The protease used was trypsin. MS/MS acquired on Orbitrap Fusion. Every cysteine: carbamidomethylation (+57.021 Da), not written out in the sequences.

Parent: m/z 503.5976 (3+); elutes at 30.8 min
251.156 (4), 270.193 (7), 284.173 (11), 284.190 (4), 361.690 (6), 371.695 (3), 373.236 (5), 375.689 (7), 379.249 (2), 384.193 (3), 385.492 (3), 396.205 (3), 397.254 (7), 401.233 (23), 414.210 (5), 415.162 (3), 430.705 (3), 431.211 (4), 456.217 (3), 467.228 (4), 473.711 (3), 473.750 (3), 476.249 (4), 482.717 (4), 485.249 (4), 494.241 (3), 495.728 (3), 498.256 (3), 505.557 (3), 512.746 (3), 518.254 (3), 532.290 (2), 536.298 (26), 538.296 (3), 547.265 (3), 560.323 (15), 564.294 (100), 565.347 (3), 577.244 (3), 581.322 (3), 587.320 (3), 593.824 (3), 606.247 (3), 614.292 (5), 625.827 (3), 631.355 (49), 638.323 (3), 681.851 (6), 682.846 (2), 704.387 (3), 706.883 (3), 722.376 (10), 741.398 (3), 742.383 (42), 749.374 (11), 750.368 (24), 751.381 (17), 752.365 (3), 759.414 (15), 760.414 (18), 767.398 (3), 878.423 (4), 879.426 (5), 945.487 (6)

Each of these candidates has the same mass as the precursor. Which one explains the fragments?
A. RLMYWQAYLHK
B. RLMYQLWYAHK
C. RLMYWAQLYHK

Answer: A, RLMYWQAYLHK. The matched b and y ions number 13 for A, 6 for B and 10 for C.

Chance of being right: 99%
Peak labels: b2 = 270.193 | y2 = 284.173 | y6-17(2+) = 371.695 | a3 = 373.236 | b5(2+) = 375.689 | y3 = 397.254 | b3 = 401.233 | internal YLH = 414.210 | b6-17(2+) = 431.211 | internal QAYL = 476.249 | internal AYLH = 485.249 | a4 = 536.298 | b4-17 = 547.265 | y4 = 560.323 | b4 = 564.294 | y5 = 631.355 | b10(2+) = 681.851 | a5 = 722.376 | y6-17 = 742.383 | b5 = 750.368 | y6 = 759.414 | b6 = 878.423 | y7 = 945.487